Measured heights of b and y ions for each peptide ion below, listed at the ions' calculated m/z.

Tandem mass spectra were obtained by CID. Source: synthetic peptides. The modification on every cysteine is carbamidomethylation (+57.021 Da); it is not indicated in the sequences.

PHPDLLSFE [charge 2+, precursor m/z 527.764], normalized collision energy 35
235.119 → 28 b2
295.129 → 29 y2
332.172 → 2 b3
337.187 → 2 b6(2+)
380.703 → 2 b7(2+)
382.161 → 41 y3
447.199 → 5 b4
454.237 → 10 b8(2+)
479.237 → 11 y8(2+)
495.245 → 17 y4
560.283 → 15 b5
608.329 → 3 y5
673.367 → 100 b6
760.399 → 37 b7
820.409 → 6 y7
907.467 → 26 b8

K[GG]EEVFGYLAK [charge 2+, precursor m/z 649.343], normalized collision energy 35
218.150 → 8 y2
331.234 → 16 y3
372.188 → 21 b2
484.230 → 4 b7(2+)
494.297 → 6 y4
501.230 → 20 b3
540.772 → 1 b8(2+)
551.319 → 36 y5
600.299 → 23 b4
698.387 → 66 y6
747.367 → 17 b5
797.456 → 44 y7
804.389 → 5 b6
926.498 → 100 y8
967.452 → 19 b7
1055.541 → 17 y9
1080.536 → 16 b8
1151.573 → 14 b9

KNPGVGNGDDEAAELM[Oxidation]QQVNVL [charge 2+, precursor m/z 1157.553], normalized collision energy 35
496.288 → 4 b5
553.309 → 3 b6
572.340 → 2 y5
667.352 → 2 b7
700.399 → 3 y6
724.374 → 1 b8
807.857 → 1 b16(2+)
839.401 → 7 b9
847.434 → 5 y7
871.886 → 2 b17(2+)
935.915 → 10 b18(2+)
954.428 → 10 b10
960.518 → 7 y8
985.450 → 25 b19(2+)
1042.471 → 20 b20(2+)
1083.470 → 46 b11
1089.561 → 4 y9
1092.005 → 100 b21(2+)
1225.544 → 20 b13
1231.635 → 3 y11
1354.587 → 16 b14
1360.678 → 3 y12
1467.671 → 16 b15
1475.705 → 2 y13
1614.706 → 10 b16
1647.753 → 2 y15
1742.765 → 5 b17
1818.817 → 6 y17
1870.824 → 3 b18
1969.892 → 2 b19

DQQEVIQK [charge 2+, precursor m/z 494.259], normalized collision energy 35
147.113 → 9 y1
244.093 → 33 b2
275.171 → 17 y2
372.151 → 26 b3
388.255 → 44 y3
436.745 → 19 y7(2+)
487.324 → 28 y4
501.194 → 4 b4
600.262 → 20 b5
616.366 → 44 y5
713.346 → 22 b6
744.425 → 100 y6
841.405 → 26 b7

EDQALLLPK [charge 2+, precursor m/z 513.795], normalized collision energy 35
244.166 → 47 y2
245.077 → 5 b2
357.250 → 100 y3
373.135 → 3 b3
391.760 → 6 y7(2+)
444.173 → 5 b4
449.274 → 2 y8(2+)
470.334 → 67 y4
557.257 → 6 b5
583.418 → 35 y5
654.455 → 30 y6
670.341 → 15 b6
782.513 → 8 y7
783.425 → 17 b7

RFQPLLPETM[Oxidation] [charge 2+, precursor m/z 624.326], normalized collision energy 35
267.101 → 4 y2
432.235 → 9 b3
491.279 → 2 b8(2+)
493.196 → 100 y4
529.288 → 2 b4
541.803 → 8 b9(2+)
606.280 → 27 y5
642.372 → 8 b5
755.456 → 98 b6
816.417 → 8 y7
852.509 → 3 b7
981.552 → 4 b8
1082.599 → 7 b9